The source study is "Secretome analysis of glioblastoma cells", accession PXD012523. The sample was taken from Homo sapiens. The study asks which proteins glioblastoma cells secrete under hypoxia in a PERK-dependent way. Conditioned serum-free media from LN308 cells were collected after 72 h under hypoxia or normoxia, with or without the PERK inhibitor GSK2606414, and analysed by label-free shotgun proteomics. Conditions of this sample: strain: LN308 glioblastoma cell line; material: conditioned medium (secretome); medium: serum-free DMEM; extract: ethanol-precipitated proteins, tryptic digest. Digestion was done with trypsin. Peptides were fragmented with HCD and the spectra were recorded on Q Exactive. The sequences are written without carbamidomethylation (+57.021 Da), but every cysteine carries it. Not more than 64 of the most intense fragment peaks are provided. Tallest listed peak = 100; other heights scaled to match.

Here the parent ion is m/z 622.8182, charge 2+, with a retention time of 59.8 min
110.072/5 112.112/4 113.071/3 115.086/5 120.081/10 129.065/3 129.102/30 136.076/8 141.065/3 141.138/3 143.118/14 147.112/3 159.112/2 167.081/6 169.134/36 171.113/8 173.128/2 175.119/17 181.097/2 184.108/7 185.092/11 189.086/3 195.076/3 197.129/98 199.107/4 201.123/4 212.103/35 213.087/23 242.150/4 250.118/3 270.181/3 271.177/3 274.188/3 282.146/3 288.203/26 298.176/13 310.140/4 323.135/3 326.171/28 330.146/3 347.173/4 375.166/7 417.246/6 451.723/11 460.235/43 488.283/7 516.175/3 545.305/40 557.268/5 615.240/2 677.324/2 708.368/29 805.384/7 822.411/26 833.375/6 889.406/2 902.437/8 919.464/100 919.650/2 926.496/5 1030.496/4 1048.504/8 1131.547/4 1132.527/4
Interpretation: (+26.02)-LGEPNYGAEIR - 80%
Precursor neutral mass: 1243.622 Da
Peak assignments: y8 919.464; b2 197.129; y8^2+ 460.235; y5 545.305; a2 169.134; int PN 212.103; y6 708.368; b3 326.171; y2 288.203; y7 822.411; y1 175.119; a3 298.176; y8-NH3^2+ 451.723; y8-NH3 902.437; y9 1048.504; immonium Y 136.076; int PNY 375.166; y4 488.283; y7-NH3 805.384; int PN-CO 184.108; y3 417.246; y9-H2O 1030.496; a1 112.112; int GA 129.065; y2-NH3 271.177